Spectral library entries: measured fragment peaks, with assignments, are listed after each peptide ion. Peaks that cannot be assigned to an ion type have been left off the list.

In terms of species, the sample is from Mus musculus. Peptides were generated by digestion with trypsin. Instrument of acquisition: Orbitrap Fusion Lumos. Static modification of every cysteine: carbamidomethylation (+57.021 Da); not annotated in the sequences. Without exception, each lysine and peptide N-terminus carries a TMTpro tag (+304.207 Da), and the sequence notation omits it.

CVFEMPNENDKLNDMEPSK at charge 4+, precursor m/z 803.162
Mz=102.055 rel=8.9 assignment=immonium E
Mz=104.053 rel=22.1 assignment=immonium M
Mz=120.081 rel=33.6 assignment=immonium F
Mz=184.109 rel=3.9 assignment=int. PN-CO
Mz=212.104 rel=14.6 assignment=int. PN
Mz=230.078 rel=5.5 assignment=int. ND
Mz=244.094 rel=3.4 assignment=int. NE
Mz=269.681 rel=2.7 assignment=y2++
Mz=277.119 rel=7.2 assignment=int. FE
Mz=305.216 rel=21.3 assignment=whole tag
Mz=318.208 rel=31.6 assignment=y3++
Mz=341.149 rel=8.2 assignment=int. PNE
Mz=343.161 rel=2.8 assignment=int. LND
Mz=437.253 rel=3.3 assignment=a1+
Mz=451.322 rel=34.0 assignment=y1+
Mz=455.190 rel=3.0 assignment=int. PNEN
Mz=465.248 rel=28.8 assignment=b1+
Mz=520.345 rel=2.6 assignment=y2-H2O+
Mz=536.320 rel=7.9 assignment=a2+
Mz=538.354 rel=42.5 assignment=y2+
Mz=548.338 rel=5.9 assignment=int. DK
Mz=564.316 rel=48.9 assignment=b2+
Mz=570.216 rel=4.5 assignment=int. PNEND
Mz=635.408 rel=100.0 assignment=y3+
Mz=662.380 rel=5.0 assignment=int. NDK
Mz=683.391 rel=7.1 assignment=a3+
Mz=711.386 rel=31.7 assignment=b3+
Mz=746.437 rel=5.8 assignment=y4-H2O+
Mz=764.449 rel=6.9 assignment=y4+
Mz=775.468 rel=8.5 assignment=int. NDKL
Mz=812.434 rel=12.9 assignment=a4+
Mz=840.428 rel=92.3 assignment=b4+
Mz=943.473 rel=7.2 assignment=a5+
Mz=953.458 rel=3.8 assignment=b5-H2O+
Mz=971.469 rel=40.0 assignment=b5+
Mz=986.999 rel=2.8 assignment=b11++
Mz=1002.528 rel=3.7 assignment=int. PNENDK
Mz=1124.570 rel=3.1 assignment=y7+
P(correct): 0.99

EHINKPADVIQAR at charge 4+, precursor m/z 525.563
Mz=110.072 rel=100.0 assignment=immonium H
Mz=158.094 rel=7.0 assignment=y1-NH3+
Mz=175.120 rel=21.7 assignment=y1+
Mz=284.127 rel=13.5 assignment=int. PAD
Mz=286.164 rel=37.2 assignment=b2++
Mz=305.216 rel=42.9 assignment=whole tag
Mz=342.706 rel=7.2 assignment=b3++
Mz=357.193 rel=4.7 assignment=y3-NH3+
Mz=374.216 rel=5.7 assignment=y3+
Mz=383.195 rel=10.2 assignment=int. PADV
Mz=399.727 rel=15.9 assignment=b4++
Mz=406.265 rel=8.9 assignment=a1+
Mz=410.920 rel=6.8 assignment=b5+++
Mz=434.259 rel=75.8 assignment=b1+
Mz=487.301 rel=12.0 assignment=y4+
Mz=496.276 rel=4.7 assignment=int. PADVI
Mz=505.296 rel=8.3 assignment=b8+++
Mz=543.327 rel=19.9 assignment=a2+
Mz=547.356 rel=9.3 assignment=int. NK
Mz=571.318 rel=66.1 assignment=b2+
Mz=586.371 rel=38.3 assignment=y5+
Mz=615.880 rel=3.8 assignment=b5++
Mz=624.337 rel=5.4 assignment=int. PADVIQ
Mz=651.398 rel=7.2 assignment=y9++
Mz=684.400 rel=7.1 assignment=b3+
Mz=701.393 rel=19.9 assignment=y6+
Mz=708.422 rel=10.1 assignment=y10++
Mz=772.430 rel=20.2 assignment=y7+
Mz=798.447 rel=5.1 assignment=b4+
Mz=869.488 rel=65.5 assignment=y8+
P(correct): 0.99

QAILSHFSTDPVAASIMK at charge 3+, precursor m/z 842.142
Mz=110.072 rel=100.0 assignment=immonium H
Mz=120.082 rel=7.8 assignment=immonium F
Mz=169.134 rel=14.2 assignment=int. PV-CO
Mz=197.105 rel=6.4 assignment=int. SH-CO
Mz=197.130 rel=7.8 assignment=int. PV
Mz=225.099 rel=6.2 assignment=int. SH
Mz=257.140 rel=4.1 assignment=int. HF-CO
Mz=268.167 rel=7.5 assignment=int. PVA
Mz=285.134 rel=5.1 assignment=int. HF
Mz=305.216 rel=15.0 assignment=whole tag
Mz=372.168 rel=7.3 assignment=int. SHF
Mz=433.275 rel=19.6 assignment=b1+
Mz=451.323 rel=35.7 assignment=y1+
Mz=468.786 rel=22.1 assignment=b6-H2O++
Mz=477.791 rel=21.2 assignment=b6++
Mz=504.311 rel=28.2 assignment=b2+
Mz=551.325 rel=14.2 assignment=b7++
Mz=582.363 rel=34.7 assignment=y2+
Mz=585.835 rel=9.0 assignment=b8-H2O++
Mz=589.405 rel=7.2 assignment=a3+
Mz=617.398 rel=42.5 assignment=b3+
Mz=693.879 rel=8.8 assignment=b10-H2O++
Mz=695.451 rel=12.4 assignment=y3+
Mz=702.878 rel=39.3 assignment=b10++
Mz=730.482 rel=41.1 assignment=b4+
Mz=782.475 rel=18.8 assignment=y4+
Mz=789.521 rel=4.1 assignment=a5+
Mz=799.499 rel=26.4 assignment=b5-H2O+
Mz=817.513 rel=59.7 assignment=b5+
Mz=836.462 rel=4.5 assignment=b13++
Mz=853.516 rel=16.7 assignment=y5+
Mz=924.556 rel=15.9 assignment=y6+
Mz=954.568 rel=8.4 assignment=b6+
Mz=1120.684 rel=13.0 assignment=y8+
P(correct): 0.99

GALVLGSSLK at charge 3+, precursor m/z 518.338
Mz=143.119 rel=1.4 assignment=int. LG-CO
Mz=147.076 rel=1.8 assignment=int. SS-CO
Mz=157.062 rel=2.3 assignment=int. SS-H2O
Mz=171.113 rel=5.5 assignment=int. LG
Mz=173.130 rel=7.7 assignment=int. SL-CO
Mz=175.073 rel=1.8 assignment=int. SS
Mz=201.126 rel=1.6 assignment=int. SL
Mz=240.136 rel=3.5 assignment=int. LGS-H2O
Mz=258.146 rel=1.4 assignment=int. LGS
Mz=305.215 rel=8.9 assignment=whole tag
Mz=362.240 rel=6.5 assignment=b1+
Mz=405.280 rel=7.7 assignment=a2+
Mz=433.275 rel=39.8 assignment=b2+
Mz=451.322 rel=65.7 assignment=y1+
Mz=546.359 rel=100.0 assignment=b3+
Mz=564.407 rel=21.4 assignment=y2+
Mz=617.433 rel=12.0 assignment=a4+
Mz=633.427 rel=2.3 assignment=y3-H2O+
Mz=645.428 rel=94.3 assignment=b4+
Mz=651.442 rel=10.3 assignment=y3+
Mz=738.474 rel=3.6 assignment=y4+
Mz=758.515 rel=7.9 assignment=b5+
Mz=777.486 rel=3.4 assignment=y5-H2O+
Mz=795.492 rel=9.9 assignment=y5+
Mz=815.535 rel=3.3 assignment=b6+
P(correct): 0.99